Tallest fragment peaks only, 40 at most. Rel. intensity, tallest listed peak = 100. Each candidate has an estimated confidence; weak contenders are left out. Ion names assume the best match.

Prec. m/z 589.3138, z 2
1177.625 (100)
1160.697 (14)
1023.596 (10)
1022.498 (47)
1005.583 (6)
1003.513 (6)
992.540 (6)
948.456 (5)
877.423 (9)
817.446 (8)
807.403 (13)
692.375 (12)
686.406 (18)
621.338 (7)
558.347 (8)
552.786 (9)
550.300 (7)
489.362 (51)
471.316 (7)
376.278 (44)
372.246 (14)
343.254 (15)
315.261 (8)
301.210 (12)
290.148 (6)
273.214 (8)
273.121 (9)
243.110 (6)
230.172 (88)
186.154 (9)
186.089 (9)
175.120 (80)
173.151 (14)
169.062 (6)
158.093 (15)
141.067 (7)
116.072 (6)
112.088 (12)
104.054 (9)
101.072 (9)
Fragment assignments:
ion	m/z
y1	175.120
y2	290.148
y9	877.423
b1	301.210
b2	372.246
b3	471.316
b4	558.347
b6	686.406
b7	817.446
b9	1003.513
y1-NH3	158.093
y2-NH3	273.121
a1	273.214
p	1177.625
immonium M	104.054
immonium R-NH3	112.088
cleaved tag	230.172
Match: [+229.1629]-AAVSAGMADR
ID confidence: confident
Calculated mass: 1176.6124 Da | Cleavages seen: 8 of 9 | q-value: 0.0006 | Observed mass: 1176.613 Da | Order not fixed by the main ion series: A5-G6

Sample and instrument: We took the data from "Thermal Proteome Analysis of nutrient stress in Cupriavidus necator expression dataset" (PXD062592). In terms of species, the sample is from Cupriavidus necator H16. Sample conditions: strain: H16; material: cells. The protein sample was treated with trypsin for digestion. The data come from Q Exactive. The peak lists were processed by MaxQuant, which moves fragments of known charge to their 1+ m/z.